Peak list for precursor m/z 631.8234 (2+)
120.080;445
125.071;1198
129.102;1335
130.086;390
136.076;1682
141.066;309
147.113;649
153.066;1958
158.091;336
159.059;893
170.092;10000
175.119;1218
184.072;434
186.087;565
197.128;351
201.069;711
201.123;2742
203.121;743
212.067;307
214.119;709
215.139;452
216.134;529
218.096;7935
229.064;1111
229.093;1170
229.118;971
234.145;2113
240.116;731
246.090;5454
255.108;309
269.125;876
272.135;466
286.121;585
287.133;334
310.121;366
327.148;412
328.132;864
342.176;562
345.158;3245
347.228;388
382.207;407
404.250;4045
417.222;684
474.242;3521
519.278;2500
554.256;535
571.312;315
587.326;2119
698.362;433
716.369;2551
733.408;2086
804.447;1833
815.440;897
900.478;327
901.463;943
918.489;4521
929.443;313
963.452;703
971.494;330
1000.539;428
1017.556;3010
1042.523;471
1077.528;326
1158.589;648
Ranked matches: {"NMVNATIDGLSK": "firm, 99%"}
Modified residues: none
Mass error: -1.1 ppm
Share of listed intensity explained: 57%
Bond coverage: 9 of 11
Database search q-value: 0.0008
Neutral mass: 1261.632 Da
Explained peaks:
120.080;445 [?]
125.071;1198 [?]
129.102;1335 [y1-H2O]
130.086;390 [y1-NH3]
136.076;1682 [?]
141.066;309 [?]
147.113;649 [y1]
153.066;1958 [?]
158.091;336 [int NA-CO]
159.059;893 [?]
170.092;10000 [?]
175.119;1218 [?]
184.072;434 [?]
186.087;565 [int NA]
197.128;351 [int TI-H2O]
201.069;711 [?]
201.123;2742 [int LS]
203.121;743 [?]
212.067;307 [?]
214.119;709 [int VN]
215.139;452 [int TI]
216.134;529 [y2-H2O]
218.096;7935 [a2]
229.064;1111 [b2-NH3]
229.093;1170 [?]
229.118;971 [int ID]
234.145;2113 [y2]
240.116;731 [?]
246.090;5454 [b2]
255.108;309 [?]
269.125;876 [int NAT-H2O]
272.135;466 [?]
286.121;585 [?]
287.133;334 [int NAT]
310.121;366 [?]
327.148;412 [b3-H2O]
328.132;864 [b3-NH3]
342.176;562 [?]
345.158;3245 [b3]
347.228;388 [y3]
382.207;407 [?]
404.250;4045 [y4]
417.222;684 [?]
474.242;3521 [?]
519.278;2500 [y5]
554.256;535 [?]
571.312;315 [?]
587.326;2119 [?]
698.362;433 [?]
716.369;2551 [?]
733.408;2086 [y7]
804.447;1833 [y8]
815.440;897 [?]
900.478;327 [y9-H2O]
901.463;943 [y9-NH3]
918.489;4521 [y9]
929.443;313 [?]
963.452;703 [?]
971.494;330 [?]
1000.539;428 [y10-NH3]
1017.556;3010 [y10]
1042.523;471 [?]
1077.528;326 [?]
1158.589;648 [?]

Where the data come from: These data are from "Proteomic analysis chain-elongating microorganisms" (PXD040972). Sample conditions: organism: Clostridium kluyveri-dominated enrichment culture; material: cell pellet; medium: mineral medium. The protease used was trypsin. Spectra from Q Exactive, fragmentation method HCD.